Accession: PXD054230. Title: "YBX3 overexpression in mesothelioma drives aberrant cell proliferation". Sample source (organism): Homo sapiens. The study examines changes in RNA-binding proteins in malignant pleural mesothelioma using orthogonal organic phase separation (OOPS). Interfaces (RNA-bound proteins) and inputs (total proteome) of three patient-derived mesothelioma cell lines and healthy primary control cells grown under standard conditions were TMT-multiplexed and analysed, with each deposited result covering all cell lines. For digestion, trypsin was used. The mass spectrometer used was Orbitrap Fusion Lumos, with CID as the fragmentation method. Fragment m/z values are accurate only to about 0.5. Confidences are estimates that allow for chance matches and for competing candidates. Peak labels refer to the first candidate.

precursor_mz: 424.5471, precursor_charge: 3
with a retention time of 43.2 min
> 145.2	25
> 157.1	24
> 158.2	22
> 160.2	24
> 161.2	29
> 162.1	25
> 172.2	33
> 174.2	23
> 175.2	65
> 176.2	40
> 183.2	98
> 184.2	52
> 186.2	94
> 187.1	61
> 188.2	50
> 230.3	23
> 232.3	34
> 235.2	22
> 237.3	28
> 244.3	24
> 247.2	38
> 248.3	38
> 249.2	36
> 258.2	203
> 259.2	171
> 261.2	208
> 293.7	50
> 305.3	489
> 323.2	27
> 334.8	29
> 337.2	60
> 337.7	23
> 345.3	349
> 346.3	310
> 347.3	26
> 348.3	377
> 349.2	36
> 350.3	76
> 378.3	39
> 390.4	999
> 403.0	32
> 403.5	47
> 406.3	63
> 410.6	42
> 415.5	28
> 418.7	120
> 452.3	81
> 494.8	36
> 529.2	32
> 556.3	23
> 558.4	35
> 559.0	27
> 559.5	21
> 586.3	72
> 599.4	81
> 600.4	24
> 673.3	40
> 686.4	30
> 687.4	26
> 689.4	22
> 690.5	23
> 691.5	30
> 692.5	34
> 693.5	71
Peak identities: y1 +R 175.2 | y4 +GC(+57.02)H 529.2 | y5 +G 586.3 | y6 +S 673.3 | b1 +(+304.21)-F 452.3 | b2 +F 599.4 | b3 +S 686.4 | prec-18^3+ 418.7 | b2 13C 600.4
Rank 1: (+304.21)-FFSGGC(+57.02)HR - 0.90
Mods: a TMTpro tag on the N-terminus and carbamidomethylation on C6; Molecular formula: C50[13C]7H83N15[15N]2O14S; Protein: Tissue factor pathway inhibitor 2 (TFPI2, P48307); Position in protein: 125-132; Taxon: Homo sapiens; Observed mass: 1270.619 Da